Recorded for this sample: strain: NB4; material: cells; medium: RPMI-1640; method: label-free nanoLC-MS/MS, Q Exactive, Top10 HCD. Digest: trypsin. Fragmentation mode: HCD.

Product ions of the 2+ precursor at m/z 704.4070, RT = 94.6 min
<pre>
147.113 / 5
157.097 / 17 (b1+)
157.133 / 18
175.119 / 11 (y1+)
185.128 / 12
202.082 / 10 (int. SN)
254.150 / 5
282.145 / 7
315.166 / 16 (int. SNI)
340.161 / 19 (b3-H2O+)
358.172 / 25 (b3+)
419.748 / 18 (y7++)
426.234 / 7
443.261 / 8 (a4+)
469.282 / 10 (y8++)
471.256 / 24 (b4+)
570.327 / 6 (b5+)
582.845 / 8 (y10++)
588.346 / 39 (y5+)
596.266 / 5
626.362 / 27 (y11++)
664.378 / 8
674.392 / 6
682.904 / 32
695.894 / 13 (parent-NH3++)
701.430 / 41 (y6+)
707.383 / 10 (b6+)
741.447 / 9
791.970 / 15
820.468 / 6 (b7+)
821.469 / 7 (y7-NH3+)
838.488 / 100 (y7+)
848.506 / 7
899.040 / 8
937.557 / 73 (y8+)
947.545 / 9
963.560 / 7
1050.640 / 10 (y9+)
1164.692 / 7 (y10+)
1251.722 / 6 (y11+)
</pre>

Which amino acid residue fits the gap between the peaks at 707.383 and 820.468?
That is a gap of 113.085, so it matches leucine or isoleucine (L/I) (residue mass 113.084).

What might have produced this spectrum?
[Carbamyl]-ISNIVHISNLVR
Match confidence: firm
Alternatives: n/a

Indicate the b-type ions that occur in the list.
b1, b3, b4, b5, b6 and b7.

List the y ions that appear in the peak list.
y1, y5, y6, y7, y8, y9, y10 and y11.

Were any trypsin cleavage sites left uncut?
Missed sites: 0.